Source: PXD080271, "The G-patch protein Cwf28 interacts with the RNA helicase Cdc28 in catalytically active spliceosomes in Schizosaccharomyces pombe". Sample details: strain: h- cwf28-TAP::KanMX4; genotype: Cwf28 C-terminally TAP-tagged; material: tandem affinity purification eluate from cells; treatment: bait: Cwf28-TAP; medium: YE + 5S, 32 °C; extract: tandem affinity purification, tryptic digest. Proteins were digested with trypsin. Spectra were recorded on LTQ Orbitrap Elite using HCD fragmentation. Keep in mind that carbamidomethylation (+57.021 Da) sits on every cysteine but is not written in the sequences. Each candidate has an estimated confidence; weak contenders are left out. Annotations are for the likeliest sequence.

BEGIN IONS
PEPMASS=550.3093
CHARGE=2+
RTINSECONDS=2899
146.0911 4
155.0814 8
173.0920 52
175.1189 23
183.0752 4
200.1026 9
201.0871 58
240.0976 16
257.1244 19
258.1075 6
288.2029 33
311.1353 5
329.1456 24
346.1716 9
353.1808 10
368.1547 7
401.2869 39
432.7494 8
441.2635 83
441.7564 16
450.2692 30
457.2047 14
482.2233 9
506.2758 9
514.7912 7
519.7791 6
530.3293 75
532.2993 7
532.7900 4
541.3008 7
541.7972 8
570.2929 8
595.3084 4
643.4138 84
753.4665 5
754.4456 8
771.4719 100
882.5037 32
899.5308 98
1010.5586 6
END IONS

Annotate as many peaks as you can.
[(173.0920, "a2"), (175.1189, "y1"), (183.0752, "b2-H2O"), (201.0871, "b2"), (257.1244, "QQ internal"), (258.1075, "Q(+0.98)Q internal"), (288.2029, "y2"), (311.1353, "b3-H2O"), (329.1456, "b3"), (401.2869, "y3"), (441.2635, "y7-H2O++"), (441.7564, "y7-NH3++"), (450.2692, "y7++"), (457.2047, "b4"), (506.2758, "y8-NH3++"), (514.7912, "y8++"), (530.3293, "y4"), (541.3008, "precursor-H2O++"), (541.7972, "precursor-NH3++"), (570.2929, "b5"), (643.4138, "y5"), (753.4665, "y6-H2O"), (754.4456, "y6-NH3"), (771.4719, "y6"), (882.5037, "y7-NH3"), (899.5308, "y7"), (1010.5586, "y8-H2O")]

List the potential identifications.
AQ(+0.98)QQLEILR
Confidence in the match: 98%
Next best: n/a

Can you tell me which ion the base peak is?
The ion y6 accounts for m/z 771.4719: the last 6 residues (QLEILR), charge 1+.

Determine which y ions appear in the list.
y1, y2, y3, y4, y5, y6, y7 and y8.

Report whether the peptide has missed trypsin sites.
The peptide contains none.